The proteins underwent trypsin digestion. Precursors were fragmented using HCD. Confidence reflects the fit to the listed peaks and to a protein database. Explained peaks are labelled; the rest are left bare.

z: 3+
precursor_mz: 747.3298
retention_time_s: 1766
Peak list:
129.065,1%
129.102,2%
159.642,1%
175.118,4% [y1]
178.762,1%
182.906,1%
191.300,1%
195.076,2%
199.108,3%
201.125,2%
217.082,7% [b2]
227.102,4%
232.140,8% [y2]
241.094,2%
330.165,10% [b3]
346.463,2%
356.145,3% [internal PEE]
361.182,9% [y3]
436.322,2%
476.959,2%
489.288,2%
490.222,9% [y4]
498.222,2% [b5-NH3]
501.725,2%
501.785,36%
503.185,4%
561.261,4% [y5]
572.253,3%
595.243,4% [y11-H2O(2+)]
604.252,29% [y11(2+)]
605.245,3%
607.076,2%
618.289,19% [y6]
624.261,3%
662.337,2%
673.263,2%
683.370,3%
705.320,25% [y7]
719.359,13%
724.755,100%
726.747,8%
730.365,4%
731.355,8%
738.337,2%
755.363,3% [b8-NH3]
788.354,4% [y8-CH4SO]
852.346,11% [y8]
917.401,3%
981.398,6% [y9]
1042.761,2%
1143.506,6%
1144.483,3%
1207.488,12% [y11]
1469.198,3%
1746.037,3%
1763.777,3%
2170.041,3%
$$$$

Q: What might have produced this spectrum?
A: TDLANGSLSSSPEEM(ox)SGAEEGR (almost certain)